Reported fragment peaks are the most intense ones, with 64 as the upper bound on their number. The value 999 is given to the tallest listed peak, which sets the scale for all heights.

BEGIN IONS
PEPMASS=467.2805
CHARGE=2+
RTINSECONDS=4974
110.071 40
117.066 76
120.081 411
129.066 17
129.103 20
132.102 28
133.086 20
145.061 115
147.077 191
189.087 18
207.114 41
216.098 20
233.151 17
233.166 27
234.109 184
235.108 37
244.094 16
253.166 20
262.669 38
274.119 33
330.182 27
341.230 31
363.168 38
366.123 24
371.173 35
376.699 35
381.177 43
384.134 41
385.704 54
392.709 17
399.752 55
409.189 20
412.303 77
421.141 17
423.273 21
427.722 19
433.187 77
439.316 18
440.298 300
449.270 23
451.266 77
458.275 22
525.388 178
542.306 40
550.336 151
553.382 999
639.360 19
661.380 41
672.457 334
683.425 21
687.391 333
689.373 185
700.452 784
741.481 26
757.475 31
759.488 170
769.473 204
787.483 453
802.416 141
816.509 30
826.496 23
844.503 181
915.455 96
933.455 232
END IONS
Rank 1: RLAVLFSGA (near certain)
Modified residues: none; Formula: C43H72N12O11; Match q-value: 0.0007; Organism: Homo sapiens; Precursor neutral mass: 932.546 Da; Order not fixed by the main ion series: R1-A3
Ions assigned:
147.077 y_2
234.109 y_3
381.177 y_4
341.230 b_3
440.298 b_4
553.382 b_5
700.452 b_6
787.483 b_7
844.503 b_8
129.066 y_2-H2O
216.098 y_3-H2O
363.168 y_4-H2O
253.166 b_2-NH3
423.273 b_4-NH3
683.425 b_6-NH3
769.473 b_7-H2O
826.496 b_8-H2O
412.303 a_4
525.388 a_5
672.457 a_6
759.488 a_7
816.509 a_8
458.275 p-H2O++
117.066 internal SG-CO
145.061 internal SG
207.114 internal FS-CO
235.108 internal FS
120.081 imm. F

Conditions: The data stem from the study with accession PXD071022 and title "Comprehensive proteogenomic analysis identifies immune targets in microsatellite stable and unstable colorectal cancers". Origin (species): Homo sapiens. Sample conditions: material: primary tumor tissue (colon); clinical group: colorectal adenocarcinoma; extract: HLA class I peptides (W6/32 immunoprecipitation). The peptides under study were measured in the absence of a protease digestion step. MS instrument: Orbitrap Ascend.